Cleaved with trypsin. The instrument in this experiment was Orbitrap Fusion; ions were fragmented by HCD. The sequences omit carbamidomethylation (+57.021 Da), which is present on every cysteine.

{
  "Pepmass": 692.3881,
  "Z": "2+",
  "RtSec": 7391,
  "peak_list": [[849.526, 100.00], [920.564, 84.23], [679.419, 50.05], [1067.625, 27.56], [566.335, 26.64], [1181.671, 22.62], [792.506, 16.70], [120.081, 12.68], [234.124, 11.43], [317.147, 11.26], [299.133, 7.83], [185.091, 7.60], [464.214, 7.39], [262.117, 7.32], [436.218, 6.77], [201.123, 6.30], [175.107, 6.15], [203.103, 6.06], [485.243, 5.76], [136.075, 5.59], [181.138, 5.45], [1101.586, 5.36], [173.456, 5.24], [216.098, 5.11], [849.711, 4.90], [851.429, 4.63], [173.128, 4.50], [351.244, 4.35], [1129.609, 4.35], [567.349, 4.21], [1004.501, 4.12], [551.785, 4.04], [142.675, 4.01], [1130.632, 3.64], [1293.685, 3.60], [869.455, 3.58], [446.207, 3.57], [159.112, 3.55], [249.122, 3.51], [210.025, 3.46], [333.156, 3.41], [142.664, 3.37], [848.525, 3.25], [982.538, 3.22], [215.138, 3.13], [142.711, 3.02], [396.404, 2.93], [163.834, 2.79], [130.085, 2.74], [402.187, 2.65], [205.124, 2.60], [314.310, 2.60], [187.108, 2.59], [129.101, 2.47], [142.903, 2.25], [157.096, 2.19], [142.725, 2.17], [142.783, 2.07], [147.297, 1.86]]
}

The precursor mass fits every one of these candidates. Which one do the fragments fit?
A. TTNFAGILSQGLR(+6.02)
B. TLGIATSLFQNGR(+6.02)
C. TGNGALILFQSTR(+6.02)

Option: A; peptide: TTNFAGILSQGLR(+6.02). For the b and y ions, the match counts are 12 for A, 2 for B and 1 for C.

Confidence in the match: secure, 99%
Annotated peaks:
- imm F, 120.081
- internal LS-28, 173.128
- a2, 175.107
- y1, 181.138
- b2-18, 185.091
- internal LS, 201.123
- b2, 203.103
- internal TN, 216.098
- internal NF-28, 234.124
- internal NF, 262.117
- b3-18, 299.133
- b3, 317.147
- internal NFA, 333.156
- y3, 351.244
- a4, 436.218
- b4-18, 446.207
- b4, 464.214
- y5, 566.335
- y6, 679.419
- y7, 792.506
- y8, 849.526
- y9, 920.564
- y10, 1067.625
- y11, 1181.671